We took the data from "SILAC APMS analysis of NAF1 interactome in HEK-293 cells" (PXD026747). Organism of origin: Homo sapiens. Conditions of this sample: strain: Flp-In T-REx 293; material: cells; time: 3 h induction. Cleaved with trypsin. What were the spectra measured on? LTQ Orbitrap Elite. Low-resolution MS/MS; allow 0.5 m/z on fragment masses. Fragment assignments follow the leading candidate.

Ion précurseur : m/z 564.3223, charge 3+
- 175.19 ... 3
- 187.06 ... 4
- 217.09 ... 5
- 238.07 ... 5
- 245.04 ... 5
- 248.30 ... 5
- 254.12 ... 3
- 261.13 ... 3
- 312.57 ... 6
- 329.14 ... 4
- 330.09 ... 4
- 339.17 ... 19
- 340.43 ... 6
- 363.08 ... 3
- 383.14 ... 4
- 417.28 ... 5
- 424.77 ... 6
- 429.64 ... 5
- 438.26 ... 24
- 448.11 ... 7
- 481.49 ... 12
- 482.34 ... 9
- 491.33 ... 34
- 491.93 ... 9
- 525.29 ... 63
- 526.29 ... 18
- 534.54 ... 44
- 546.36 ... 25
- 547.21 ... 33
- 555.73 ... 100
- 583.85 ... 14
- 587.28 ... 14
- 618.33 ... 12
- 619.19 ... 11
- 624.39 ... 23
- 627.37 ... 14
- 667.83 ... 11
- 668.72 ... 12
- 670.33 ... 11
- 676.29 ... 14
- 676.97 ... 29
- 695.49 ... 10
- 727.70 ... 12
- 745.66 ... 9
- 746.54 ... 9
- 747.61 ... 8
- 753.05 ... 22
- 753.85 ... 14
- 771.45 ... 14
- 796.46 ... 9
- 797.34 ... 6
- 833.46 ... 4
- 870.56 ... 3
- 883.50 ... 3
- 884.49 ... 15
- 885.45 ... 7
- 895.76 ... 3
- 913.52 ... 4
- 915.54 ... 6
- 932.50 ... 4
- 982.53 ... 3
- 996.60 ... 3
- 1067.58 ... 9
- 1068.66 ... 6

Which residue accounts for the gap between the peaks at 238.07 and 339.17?
gap=101.10; residue=threonine (T); residue mass=101.05

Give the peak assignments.
- y5, 525.29
- b10++, 534.54
- y11-H2O++, 547.21
- b13++, 676.97
- y4, 438.26
- y6, 624.39
- y14++, 753.05
- y3, 339.17
- y5 13C, 526.29
- b11++, 583.85
- b12++, 627.37
- b12-H2O++, 618.33
- b14++, 727.70
- b13-H2O++, 667.83
- y7, 695.49
- y15++, 796.46
- b10, 1067.58
- b4, 448.11
- b10 13C, 1068.66
- y2, 238.07
- y8++, 429.64
- b8++, 417.28
- b2, 187.06
- b8, 833.46
- b9, 996.60

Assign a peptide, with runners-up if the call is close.
VSNFK(+4.03)PGVYAVSVTGR(+6.02)
Reliability: 0.99

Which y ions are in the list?
y2, y3, y4, y5, y6, y7, y8, y14 and y15.

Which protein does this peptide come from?
Transcription elongation factor SPT4 (SUPT4H1, P63272), residues 77 to 92.

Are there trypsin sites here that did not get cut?
Missed sites: 0.

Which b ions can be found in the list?
b2, b4, b8, b9, b10, b11, b12, b13 and b14.